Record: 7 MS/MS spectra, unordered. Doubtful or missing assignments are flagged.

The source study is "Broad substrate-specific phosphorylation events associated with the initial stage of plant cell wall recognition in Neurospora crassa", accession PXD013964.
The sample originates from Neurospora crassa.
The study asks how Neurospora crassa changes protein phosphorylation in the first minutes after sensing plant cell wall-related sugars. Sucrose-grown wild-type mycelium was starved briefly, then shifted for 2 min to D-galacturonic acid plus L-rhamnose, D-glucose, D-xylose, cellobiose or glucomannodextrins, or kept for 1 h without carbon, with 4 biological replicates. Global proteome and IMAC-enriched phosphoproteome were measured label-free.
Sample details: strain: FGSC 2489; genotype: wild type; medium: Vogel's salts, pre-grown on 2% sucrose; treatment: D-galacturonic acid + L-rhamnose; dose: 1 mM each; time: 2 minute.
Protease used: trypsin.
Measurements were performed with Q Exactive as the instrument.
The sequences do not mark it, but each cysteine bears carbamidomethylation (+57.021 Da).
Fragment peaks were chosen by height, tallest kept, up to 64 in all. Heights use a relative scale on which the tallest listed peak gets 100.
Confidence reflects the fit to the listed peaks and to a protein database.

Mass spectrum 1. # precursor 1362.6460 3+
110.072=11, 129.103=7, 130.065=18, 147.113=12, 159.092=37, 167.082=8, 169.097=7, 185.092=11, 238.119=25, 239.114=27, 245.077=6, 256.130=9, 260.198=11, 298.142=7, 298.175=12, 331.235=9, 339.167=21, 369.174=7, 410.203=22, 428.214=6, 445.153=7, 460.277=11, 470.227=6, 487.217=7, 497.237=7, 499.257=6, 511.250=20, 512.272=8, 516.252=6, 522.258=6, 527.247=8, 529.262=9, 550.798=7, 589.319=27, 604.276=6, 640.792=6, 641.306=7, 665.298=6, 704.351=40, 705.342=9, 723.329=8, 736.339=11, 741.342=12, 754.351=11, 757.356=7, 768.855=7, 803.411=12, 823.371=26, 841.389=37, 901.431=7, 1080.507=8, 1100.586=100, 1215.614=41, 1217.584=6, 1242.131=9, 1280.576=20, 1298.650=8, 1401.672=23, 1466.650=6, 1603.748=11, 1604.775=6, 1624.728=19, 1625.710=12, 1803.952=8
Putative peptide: HTPEFAASPAAEAWSAPSATATETVTTWDPSLVDEEALK selected as M+1
Estimated confidence: 0.90
Peak assignments: y1 (147.11) | y2 (260.20) | y3 (331.24) | y4 (460.28) | y5 (589.32) | y6 (704.35) | y7 (803.41) | y10 (1100.59) | y10++ (550.80) | y11 (1215.61) | y12 (1401.67) | b2 (239.11) | b7 (754.35) | b8 (841.39) | b11 (1080.51) | b13 (1280.58) | b13++ (640.79) | b14 (1466.65) | b16 (1624.73) | y1-H2O (129.10) | b6-H2O (665.30) | b7-H2O (736.34) | b8-H2O (823.37) | SP-H2O internal (167.08) | PA internal (169.10) | SP internal (185.09) | ASP-H2O internal (238.12) | DE internal (245.08) | ASP internal (256.13) | PSL internal (298.18) | PAAE internal (369.17) | PSATA internal (428.21) | PSLVD internal (512.27) | PSATAT internal (529.26) | immonium H (110.07) | immonium W (159.09)

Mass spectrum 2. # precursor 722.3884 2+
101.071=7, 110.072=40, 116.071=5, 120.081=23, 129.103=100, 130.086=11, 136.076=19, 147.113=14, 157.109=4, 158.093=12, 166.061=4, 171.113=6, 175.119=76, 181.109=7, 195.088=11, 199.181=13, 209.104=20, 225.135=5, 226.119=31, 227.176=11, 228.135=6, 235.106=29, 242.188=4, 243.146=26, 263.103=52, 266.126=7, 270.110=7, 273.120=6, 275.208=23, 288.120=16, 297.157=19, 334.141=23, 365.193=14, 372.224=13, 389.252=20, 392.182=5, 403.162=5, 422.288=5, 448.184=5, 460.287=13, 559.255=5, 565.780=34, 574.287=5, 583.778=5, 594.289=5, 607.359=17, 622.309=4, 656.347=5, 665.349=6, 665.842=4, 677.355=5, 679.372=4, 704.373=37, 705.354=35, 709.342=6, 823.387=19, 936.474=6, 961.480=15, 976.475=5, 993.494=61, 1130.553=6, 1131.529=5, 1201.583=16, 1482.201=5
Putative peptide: IKAHGINCFINR selected as M+1
Estimated confidence: 0.99
Peak assignments: y1 (175.12) | y5 (709.34) | y6 (823.39) | y7 (936.47) | y8 (993.49) | y9 (1130.55) | y9++ (565.78) | y10 (1201.58) | y11++ (665.35) | b2 (242.19) | y1-H2O (157.11) | y1-NH3 (158.09) | y8-NH3 (976.48) | AHG internal (266.13) | immonium H (110.07) | immonium F (120.08)

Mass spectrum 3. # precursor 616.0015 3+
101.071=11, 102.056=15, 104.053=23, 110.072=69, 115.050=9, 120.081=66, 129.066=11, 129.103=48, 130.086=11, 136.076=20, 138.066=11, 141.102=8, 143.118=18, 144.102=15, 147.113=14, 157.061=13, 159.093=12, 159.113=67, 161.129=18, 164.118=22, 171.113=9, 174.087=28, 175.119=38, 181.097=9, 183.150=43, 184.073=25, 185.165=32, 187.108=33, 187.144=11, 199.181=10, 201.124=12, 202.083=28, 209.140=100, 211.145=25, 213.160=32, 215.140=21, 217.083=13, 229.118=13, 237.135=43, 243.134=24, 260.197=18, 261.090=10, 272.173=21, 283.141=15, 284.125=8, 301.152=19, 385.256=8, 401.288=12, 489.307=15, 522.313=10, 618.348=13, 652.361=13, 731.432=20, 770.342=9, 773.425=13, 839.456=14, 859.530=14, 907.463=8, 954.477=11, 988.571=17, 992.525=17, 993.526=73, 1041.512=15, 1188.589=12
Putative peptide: no confident match

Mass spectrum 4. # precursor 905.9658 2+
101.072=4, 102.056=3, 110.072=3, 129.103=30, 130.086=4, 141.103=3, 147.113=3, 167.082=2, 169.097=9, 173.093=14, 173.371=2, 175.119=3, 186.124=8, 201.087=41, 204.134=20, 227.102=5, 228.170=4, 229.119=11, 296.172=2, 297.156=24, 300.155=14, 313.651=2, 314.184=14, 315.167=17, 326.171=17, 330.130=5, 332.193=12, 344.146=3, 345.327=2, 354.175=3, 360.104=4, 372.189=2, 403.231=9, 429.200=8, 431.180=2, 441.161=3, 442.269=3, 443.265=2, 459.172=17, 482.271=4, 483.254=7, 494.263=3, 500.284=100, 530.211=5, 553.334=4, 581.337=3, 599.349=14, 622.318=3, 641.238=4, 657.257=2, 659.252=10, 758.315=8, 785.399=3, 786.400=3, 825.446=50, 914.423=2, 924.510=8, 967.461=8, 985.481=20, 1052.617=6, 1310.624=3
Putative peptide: AEVEDDVKVPEVPAQGK selected as M+1
Estimated confidence: 0.99
Peak assignments: y1 (147.11) | y2 (204.13) | y3 (332.19) | y4 (403.23) | y5 (500.28) | y6 (599.35) | y8 (825.45) | y9 (924.51) | y10 (1052.62) | b2 (201.09) | b3 (300.16) | b4 (429.20) | b6 (659.25) | b7 (758.32) | b9 (985.48) | y1-H2O (129.10) | y1-NH3 (130.09) | y2-H2O (186.12) | y3-H2O (314.18) | y3-NH3 (315.17) | y5-NH3 (483.25) | b6-H2O (641.24) | b9-H2O (967.46) | a2 (173.09) | PA-CO internal (141.10) | PA internal (169.10) | PE internal (227.10) | VK internal (228.17) | EV internal (229.12) | PAQ internal (297.16) | VPE internal (326.17) | DDV internal (330.13) | VED internal (344.15) | PAQG internal (354.18) | EDD internal (360.10) | DVKV internal (442.27) | VEDD internal (459.17) | PEVPA internal (494.26) | PEVPAQ internal (622.32) | immonium Q (101.07) | immonium E (102.06)

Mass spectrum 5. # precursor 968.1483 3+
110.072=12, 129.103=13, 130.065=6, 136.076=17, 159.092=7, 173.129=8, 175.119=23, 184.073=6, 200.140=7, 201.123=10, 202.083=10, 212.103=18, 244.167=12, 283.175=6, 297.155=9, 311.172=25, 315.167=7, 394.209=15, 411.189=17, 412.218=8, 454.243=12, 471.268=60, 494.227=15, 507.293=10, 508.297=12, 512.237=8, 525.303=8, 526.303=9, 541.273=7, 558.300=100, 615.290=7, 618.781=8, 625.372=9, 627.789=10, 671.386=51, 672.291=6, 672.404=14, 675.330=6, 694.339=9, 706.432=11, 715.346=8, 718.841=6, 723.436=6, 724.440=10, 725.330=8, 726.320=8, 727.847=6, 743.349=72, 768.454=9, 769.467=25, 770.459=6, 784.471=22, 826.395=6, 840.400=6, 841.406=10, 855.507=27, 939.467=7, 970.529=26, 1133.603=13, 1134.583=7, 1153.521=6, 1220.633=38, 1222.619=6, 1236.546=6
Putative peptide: SLYNHGAPPTDTLSNISYDALISPAQR selected as M+1
Estimated confidence: 0.85
Alternatives: SLYNHGAPPTDTLSN(+0.98)ISYDALISPAQR - 0.10
A deamidated peptide is hard to tell from a heavier isotope of the unmodified one.
Peak assignments (best match): y1 (175.12) | y4 (471.27) | y5 (558.30) | y6 (671.39) | y7 (784.47) | y8 (855.51) | y9 (970.53) | y10 (1133.60) | y11 (1220.63) | b2 (201.12) | b5 (615.29) | b7 (743.35) | b8 (840.40) | b11 (1153.52) | b12++ (627.79) | b14++ (727.85) | b16++ (841.41) | y4-NH3 (454.24) | y5-NH3 (541.27) | b7-H2O (725.33) | b7-NH3 (726.32) | b12-H2O (1236.55) | b12-H2O++ (618.78) | b13-H2O++ (675.33) | b14-H2O++ (718.84) | a2 (173.13) | SN-H2O internal (184.07) | SN internal (202.08) | PAQ internal (297.16) | LSN internal (315.17) | PPTD internal (411.19) | PPTDT internal (512.24) | immonium H (110.07) | immonium Y (136.08)

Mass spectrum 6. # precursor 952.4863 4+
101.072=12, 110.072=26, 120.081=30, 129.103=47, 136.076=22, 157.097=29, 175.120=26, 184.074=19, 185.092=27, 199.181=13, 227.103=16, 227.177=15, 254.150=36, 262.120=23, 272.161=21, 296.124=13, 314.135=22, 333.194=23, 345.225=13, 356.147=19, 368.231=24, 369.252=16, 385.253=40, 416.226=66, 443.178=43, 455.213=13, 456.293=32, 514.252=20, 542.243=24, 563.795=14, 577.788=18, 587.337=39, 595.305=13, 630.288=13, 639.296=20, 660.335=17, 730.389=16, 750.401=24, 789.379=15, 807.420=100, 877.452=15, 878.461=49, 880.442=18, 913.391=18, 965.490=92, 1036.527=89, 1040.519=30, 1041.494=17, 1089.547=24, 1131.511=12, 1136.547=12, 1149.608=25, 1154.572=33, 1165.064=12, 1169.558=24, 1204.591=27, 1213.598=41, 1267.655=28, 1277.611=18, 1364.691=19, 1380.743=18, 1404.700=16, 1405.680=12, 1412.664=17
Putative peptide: SPEEVANADKLILPGVGHFGHCLSQLASAGYMAPIR selected as M+1
Estimated confidence: 0.99
Peak assignments: y1 (175.12) | y3 (385.25) | y4 (456.29) | y5 (587.34) | y6 (750.40) | y7 (807.42) | y8 (878.46) | y9 (965.49) | y10 (1036.53) | y11 (1149.61) | y13 (1364.69) | y18+++ (660.34) | y21++ (1136.55) | y23++ (1213.60) | b2 (185.09) | b3 (314.14) | b4 (443.18) | b5 (542.24) | b9 (913.39) | b10 (1041.49) | b11 (1154.57) | b11++ (577.79) | b12 (1267.66) | b13 (1380.74) | b22++ (1165.06) | y3-NH3 (368.23) | y23-H2O++ (1204.59) | b3-H2O (296.12) | b14-H2O++ (730.39) | a2 (157.10) | a5 (514.25) | LI-CO internal (199.18) | PE internal (227.10) | LI internal (227.18) | PGV internal (254.15) | LAS internal (272.16) | PEE internal (356.15) | PEEV internal (455.21) | immonium Q (101.07) | immonium H (110.07) | immonium F (120.08) | immonium Y (136.08)

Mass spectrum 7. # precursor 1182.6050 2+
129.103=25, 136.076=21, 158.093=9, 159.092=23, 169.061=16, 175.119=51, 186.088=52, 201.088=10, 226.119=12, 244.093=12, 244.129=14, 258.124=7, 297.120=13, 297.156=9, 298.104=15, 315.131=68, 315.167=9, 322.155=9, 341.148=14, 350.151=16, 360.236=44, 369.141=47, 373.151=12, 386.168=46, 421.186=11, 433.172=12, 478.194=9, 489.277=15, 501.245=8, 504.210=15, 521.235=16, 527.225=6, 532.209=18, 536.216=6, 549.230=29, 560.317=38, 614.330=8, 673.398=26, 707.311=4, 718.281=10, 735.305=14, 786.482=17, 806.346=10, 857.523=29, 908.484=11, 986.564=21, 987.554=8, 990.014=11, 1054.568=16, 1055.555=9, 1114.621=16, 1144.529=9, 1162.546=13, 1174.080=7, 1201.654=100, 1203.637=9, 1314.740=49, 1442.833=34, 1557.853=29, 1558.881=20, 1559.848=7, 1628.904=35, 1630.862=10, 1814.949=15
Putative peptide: ANEAYWADKISQEALLAEGKR selected as M+1
Estimated confidence: 0.99
Peak assignments: y1 (175.12) | y3 (360.24) | y4 (489.28) | y5 (560.32) | y6 (673.40) | y7 (786.48) | y8 (857.52) | y9 (986.56) | y10 (1114.62) | y11 (1201.65) | y12 (1314.74) | y13 (1442.83) | y14 (1557.85) | y15 (1628.90) | b2 (186.09) | b3 (315.13) | b4 (386.17) | b5 (549.23) | b6 (735.31) | b7 (806.35) | b10 (1162.55) | b2-NH3 (169.06) | b3-H2O (297.12) | b3-NH3 (298.10) | b4-NH3 (369.14) | b5-NH3 (532.21) | b6-NH3 (718.28) | b10-H2O (1144.53) | a2 (158.09) | a5 (521.24) | a6 (707.31) | EA internal (201.09) | NE internal (244.09) | DK internal (244.13) | WA internal (258.12) | ADK internal (315.17) | YW-CO internal (322.16) | YW internal (350.15) | WAD internal (373.15) | AYW internal (421.19) | NEAY internal (478.19) | WADK internal (501.25) | YWAD internal (536.22) | immonium Y (136.08) | immonium W (159.09)